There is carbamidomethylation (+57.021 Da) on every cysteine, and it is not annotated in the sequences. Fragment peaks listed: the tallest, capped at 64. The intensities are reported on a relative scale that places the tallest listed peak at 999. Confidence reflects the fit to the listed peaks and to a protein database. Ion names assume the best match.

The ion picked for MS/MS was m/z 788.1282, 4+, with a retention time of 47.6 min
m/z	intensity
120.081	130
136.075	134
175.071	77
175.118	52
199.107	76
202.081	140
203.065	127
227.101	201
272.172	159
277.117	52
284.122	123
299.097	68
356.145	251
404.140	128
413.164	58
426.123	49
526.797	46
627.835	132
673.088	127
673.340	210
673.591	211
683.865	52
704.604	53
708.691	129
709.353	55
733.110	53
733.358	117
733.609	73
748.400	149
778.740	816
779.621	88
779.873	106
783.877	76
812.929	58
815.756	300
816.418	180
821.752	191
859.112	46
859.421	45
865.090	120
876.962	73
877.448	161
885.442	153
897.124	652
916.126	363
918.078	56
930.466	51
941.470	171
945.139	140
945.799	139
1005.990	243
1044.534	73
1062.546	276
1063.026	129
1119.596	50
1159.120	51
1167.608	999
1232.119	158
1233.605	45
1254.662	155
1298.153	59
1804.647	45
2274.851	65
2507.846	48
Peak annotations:
1167.608: y19++
778.740: y19+++
897.124: y22+++
916.126: y23+++
1062.546: y17++
356.145: internal PEE
1005.990: y16++
227.101: internal PE
821.752: y20+++
941.470: y15++
1232.119: y20++
202.081: internal SN
945.139: y24+++
708.691: y17+++
404.140: b4
203.065: b2
284.122: internal GPE
175.071: a2
783.877: prec-NH3++++
199.107: internal PE-CO
876.962: y14++
299.097: b3-H2O
413.164: internal GPEE
175.118: y1
683.865: y11++
526.797: y9++
Sequence: DSNSGPEEPLLEEEEKQWGPLEREPVR
Posterior probability: 0.98
Monoisotopic mass: 3148.4949 Da; Precursor mass error: -3.6 ppm; Protein: Reticulon-2 (RTN2, O75298); Position in protein: 226-252; Neutral mass: 3148.484 Da; Order not fixed by the main ion series: D1-S2, P6-E7, P9-L10, E14-K16, Q17-W18, G19-V26

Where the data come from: The sample was sourced from Homo sapiens. Digest: trypsin. Dissociation method: HCD.